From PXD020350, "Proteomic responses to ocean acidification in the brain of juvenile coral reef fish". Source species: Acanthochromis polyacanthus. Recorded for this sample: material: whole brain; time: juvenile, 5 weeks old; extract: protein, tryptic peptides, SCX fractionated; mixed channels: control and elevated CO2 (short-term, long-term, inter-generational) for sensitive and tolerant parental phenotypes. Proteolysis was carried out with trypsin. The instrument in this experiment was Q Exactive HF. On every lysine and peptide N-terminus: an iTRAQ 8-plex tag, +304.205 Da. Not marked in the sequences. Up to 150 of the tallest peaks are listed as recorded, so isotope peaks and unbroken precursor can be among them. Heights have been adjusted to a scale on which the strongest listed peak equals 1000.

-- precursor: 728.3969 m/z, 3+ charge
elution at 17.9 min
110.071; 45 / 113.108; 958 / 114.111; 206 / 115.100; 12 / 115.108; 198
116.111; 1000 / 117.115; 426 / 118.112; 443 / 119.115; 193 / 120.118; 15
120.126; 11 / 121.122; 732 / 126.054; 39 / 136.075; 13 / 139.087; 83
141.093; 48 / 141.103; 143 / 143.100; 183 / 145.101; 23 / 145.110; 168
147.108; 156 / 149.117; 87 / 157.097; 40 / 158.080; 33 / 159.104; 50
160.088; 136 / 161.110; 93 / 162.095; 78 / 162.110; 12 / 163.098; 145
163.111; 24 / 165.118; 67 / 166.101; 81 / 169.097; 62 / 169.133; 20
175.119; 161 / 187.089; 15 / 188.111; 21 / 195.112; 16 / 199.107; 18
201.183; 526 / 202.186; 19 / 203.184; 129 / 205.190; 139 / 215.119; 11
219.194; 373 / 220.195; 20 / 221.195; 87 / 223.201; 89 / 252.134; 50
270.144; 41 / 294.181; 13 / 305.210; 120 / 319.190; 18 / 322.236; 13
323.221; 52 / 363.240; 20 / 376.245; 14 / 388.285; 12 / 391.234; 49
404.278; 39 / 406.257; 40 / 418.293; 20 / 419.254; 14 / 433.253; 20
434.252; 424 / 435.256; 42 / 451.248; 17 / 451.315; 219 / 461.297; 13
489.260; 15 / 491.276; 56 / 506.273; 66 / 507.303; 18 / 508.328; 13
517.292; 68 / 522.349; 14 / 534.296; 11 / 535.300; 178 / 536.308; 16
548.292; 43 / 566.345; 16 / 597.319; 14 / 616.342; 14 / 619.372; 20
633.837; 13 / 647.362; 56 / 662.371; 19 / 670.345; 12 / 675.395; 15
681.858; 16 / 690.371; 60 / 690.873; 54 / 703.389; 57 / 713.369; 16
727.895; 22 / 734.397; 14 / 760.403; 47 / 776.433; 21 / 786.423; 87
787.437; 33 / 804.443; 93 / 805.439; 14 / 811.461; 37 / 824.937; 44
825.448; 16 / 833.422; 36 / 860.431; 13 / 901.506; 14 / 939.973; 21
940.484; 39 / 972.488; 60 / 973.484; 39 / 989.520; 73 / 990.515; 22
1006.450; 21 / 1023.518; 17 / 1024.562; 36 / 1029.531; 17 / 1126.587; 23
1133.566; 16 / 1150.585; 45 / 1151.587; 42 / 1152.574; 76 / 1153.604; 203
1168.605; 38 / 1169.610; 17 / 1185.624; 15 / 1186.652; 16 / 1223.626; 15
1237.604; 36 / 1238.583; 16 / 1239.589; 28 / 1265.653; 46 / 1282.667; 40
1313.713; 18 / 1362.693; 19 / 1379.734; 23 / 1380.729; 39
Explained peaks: 175.12 = y1, 506.27 = y4, 662.37 = y5, 989.52 = y8, 1185.62 = y10, 1282.67 = y11, 1379.73 = y12, 690.37 = y12^2, 776.43 = y14^2, 824.94 = y15^2, 434.25 = b1, 535.30 = b2, 703.39 = b4, 804.44 = b5, 901.51 = b6, 972.49 = y8-17, 1168.61 = y10-17, 1265.65 = y11-17, 1362.69 = y12-17, 681.86 = y12-17^2, 517.29 = b2-18, 786.42 = b5-18, 406.26 = a1, 507.30 = a2, 675.40 = a4, 252.13 = TPA-18 internal, 270.14 = TPA internal, 294.18 = PPV internal, 391.23 = PPPV internal, 136.08 = imm(Y), 305.21 = cleaved tag, 113.11 = tag reporter, 114.11 = tag reporter, 115.11 = tag reporter, 116.11 = tag reporter, 117.12 = tag reporter, 118.11 = tag reporter, 119.12 = tag reporter, 120.12 = tag reporter, 121.12 = tag reporter, 435.26 = b1+i, 536.31 = b2+i, 690.87 = y12^2+i, 805.44 = b5+i, 973.48 = y8-17+i, 1169.61 = y10-17+i
Ranked matches:
#1 ETPATPPPVPTERPAYR (99%)
PTMs: only the fixed ones | Calculated mass: 2182.1689 Da | Precursor mass error: -0.0 ppm | Share of listed intensity explained: 56% | Bonds covered: 11 of 16 | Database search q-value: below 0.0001 | Protein: Dmx-like 2 (A0A3Q1G2Q7) | Protein positions: 2372-2388 | Organism: Acanthochromis polyacanthus